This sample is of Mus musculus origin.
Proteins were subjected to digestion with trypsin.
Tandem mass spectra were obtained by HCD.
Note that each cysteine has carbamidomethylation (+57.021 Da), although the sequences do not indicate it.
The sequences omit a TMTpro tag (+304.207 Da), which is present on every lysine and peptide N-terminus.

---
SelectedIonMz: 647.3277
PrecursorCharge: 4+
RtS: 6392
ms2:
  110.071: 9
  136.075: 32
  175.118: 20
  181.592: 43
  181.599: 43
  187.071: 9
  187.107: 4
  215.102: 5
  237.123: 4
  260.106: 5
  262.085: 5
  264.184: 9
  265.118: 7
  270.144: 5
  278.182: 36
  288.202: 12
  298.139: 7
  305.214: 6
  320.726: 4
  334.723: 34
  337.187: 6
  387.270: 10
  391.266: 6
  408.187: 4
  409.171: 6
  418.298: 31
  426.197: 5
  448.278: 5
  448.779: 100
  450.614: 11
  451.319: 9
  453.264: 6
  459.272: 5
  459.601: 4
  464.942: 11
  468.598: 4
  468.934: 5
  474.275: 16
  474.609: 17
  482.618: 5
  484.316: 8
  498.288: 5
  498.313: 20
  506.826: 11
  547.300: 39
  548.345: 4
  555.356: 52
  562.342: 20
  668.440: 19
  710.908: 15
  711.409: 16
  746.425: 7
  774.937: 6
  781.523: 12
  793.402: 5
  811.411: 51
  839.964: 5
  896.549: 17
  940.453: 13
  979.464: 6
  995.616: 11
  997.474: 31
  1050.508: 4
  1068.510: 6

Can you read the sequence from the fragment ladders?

Precursor m/z = 647.3277, charge = 4+, neutral mass = 2585.282 Da.

The y-ion series, read from the C-terminus, with a start of 19.018 (water plus a proton):
y1 175.118: +156.100 = R
y2 288.202: +113.084 = L/I
y3 387.270: +99.068 = V
y4 547.300: +160.030 = C(+57.02)
y6 811.411: +264.111 = possibly T + Y
y7 940.453: +129.042 = E
y8 997.474: +57.021 = G
y9 1068.510: +71.036 = A
Step from the final y ion to the whole peptide (MH+): 1517.78 = a gap that this step does not resolve

We read the b series from the N-terminus, starting from a proton (1.007):
b1 418.298: +417.291 = L/I with the terminal +304.21
b2 555.356: +137.058 = H
b3 668.440: +113.084 = L/I
b4 781.523: +113.083 = L/I
b5 896.549: +115.026 = D
b6 995.616: +99.067 = V

Across the two ladders, b 995.616 to the complement of y 1068.510: 523.17 = a gap that this step does not resolve

Combined: LHLLDV(523.17 Da)AGE(264.111 Da)CVLR. These steps give only the mass of each gap. Mass does not tell L from I, so L stands for either.

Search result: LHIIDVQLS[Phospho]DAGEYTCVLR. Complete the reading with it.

- QLS[Phospho]D: calculated 523.168, observed 523.17
- YT: calculated 264.111, observed 264.111
The peptide's calculated mass is 2585.289 Da.

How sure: very high, 99%
Ion assignments:
ion	m/z
imm. H	110.07
imm. Y	136.08
y1	175.12
int DA	187.07
int DV-CO	187.11
int DV	215.10
int YT-CO	237.12
int CV	260.11
int TC	262.09
int YT	265.12
b2++	278.18
y2	288.20
cleaved tag	305.21
b3++	334.72
y3	387.27
b4++	391.27
b1	418.30
b5++	448.78
b6++	498.31
y4	547.30
b2	555.36
b7++	562.34
b3	668.44
b10-H3PO4++	710.91
b10-H3PO4++ 13C	711.41
b11-H3PO4++	746.43
b12-H3PO4++	774.94
b4	781.52
y6-H2O	793.40
y6	811.41
b5	896.55
y7	940.45
y8-H2O	979.46
b6	995.62
y8	997.47
y9-H2O	1050.51
y9	1068.51